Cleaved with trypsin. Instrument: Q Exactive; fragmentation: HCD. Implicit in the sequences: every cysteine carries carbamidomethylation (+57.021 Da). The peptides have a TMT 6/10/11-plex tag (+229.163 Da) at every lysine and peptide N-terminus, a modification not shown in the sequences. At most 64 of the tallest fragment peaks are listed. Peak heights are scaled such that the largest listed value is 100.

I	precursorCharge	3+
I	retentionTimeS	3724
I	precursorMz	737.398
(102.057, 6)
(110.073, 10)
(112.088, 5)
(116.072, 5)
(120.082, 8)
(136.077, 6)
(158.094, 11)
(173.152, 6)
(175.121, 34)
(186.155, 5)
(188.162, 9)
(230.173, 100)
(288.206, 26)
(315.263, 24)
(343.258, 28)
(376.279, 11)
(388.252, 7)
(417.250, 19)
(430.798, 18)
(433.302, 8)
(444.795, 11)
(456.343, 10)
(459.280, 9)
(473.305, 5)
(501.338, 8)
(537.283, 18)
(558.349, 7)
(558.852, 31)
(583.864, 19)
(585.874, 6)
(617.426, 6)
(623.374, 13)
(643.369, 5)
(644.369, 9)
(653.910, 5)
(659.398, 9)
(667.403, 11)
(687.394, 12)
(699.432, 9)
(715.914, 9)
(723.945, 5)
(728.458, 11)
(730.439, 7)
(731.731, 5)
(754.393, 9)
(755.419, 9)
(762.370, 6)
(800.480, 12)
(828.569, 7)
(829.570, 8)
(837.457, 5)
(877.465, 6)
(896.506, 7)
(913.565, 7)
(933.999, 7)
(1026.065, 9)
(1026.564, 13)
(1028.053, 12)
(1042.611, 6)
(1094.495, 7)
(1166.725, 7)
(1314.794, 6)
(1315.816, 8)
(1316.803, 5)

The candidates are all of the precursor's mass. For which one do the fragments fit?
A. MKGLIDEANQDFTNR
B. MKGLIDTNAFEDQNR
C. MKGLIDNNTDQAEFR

MKGLIDEANQDFTNR, labeled A. Series b and y, matched ions: 10 for A, 6 for B and 6 for C.

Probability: 99%
Assigned peaks: 102.057 is E immonium; 112.088 is R-NH3 immonium; 120.082 is F immonium; 158.094 is y1-NH3; 175.121 is y1; 230.173 is intact tag; 388.252 is b3^2; 444.795 is b4^2; 501.338 is b5^2; 537.283 is y4; 558.852 is b6^2; 623.374 is b7^2; 715.914 is b9^2; 731.731 is precursor-NH3^3; 837.457 is b11^2; 1094.495 is y9